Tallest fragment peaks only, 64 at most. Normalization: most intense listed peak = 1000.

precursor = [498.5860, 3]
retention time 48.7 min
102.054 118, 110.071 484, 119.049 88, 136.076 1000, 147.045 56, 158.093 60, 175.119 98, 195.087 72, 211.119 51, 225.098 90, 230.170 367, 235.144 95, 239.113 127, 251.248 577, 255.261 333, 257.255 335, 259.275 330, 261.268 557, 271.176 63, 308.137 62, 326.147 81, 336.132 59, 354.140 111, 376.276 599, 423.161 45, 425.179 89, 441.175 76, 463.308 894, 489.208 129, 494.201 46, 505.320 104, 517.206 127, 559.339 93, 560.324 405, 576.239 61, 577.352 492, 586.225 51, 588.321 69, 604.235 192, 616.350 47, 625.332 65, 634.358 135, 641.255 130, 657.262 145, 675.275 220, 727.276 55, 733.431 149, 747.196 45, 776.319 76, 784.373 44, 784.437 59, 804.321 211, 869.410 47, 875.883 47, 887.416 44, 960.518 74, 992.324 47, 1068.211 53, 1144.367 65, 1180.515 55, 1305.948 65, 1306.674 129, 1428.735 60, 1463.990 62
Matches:
  YDTHSAELNSK[+229.1629]: 99%
Modified residues: a TMT 6/10/11-plex tag on K11
Elemental formula: C61[13C]4H101N16[15N]O23
Precursor mass error: +0.1 ppm
Explained intensity: 60%
Backbone bonds with an ion: 7 of 10
Source protein: Rootletin (MGAL_10B030738, A0A8B6DTX0)
Location: 423-433
Taxon: Mytilus galloprovincialis
Order not shown by the fragments: Y1-H4
Assigned peaks:
immonium Y 136.076
y2 463.308
y1 376.276
y3 577.352
immonium H 110.071
y3-NH3 560.324
tag ion 230.170
b6 675.275
b7 804.321
b5 604.235
b6-H2O 657.262
a4 489.208
int(TH) 239.113
b4 517.206
immonium E 102.054
int(DTH) 354.140
y3-H2O 559.339
int(HS) 225.098
int(HSAE) 425.179
int(THS) 326.147
int(DTHS) 441.175
a7 776.319
y7-NH3 960.518
int(THS-H2O) 308.137
a5 576.239
int(DTH-H2O) 336.132
int(TH-CO) 211.119
b5-H2O 586.225

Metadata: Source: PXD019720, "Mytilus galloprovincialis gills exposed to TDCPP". The sample was taken from Mytilus galloprovincialis. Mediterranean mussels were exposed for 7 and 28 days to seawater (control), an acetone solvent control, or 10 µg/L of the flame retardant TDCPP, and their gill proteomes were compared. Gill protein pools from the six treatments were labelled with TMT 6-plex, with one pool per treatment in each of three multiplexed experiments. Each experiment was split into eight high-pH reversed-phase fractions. Experimental condition: run type: fraction series; material: gills; mixed conditions: control, solvent control (acetone) and TDCPP 10 µg/L at 7 and 28 days; extract: high pH reversed-phase peptide fraction; fraction: fraction 1. The proteins were cleaved with trypsin. Data acquired on LTQ Orbitrap Elite.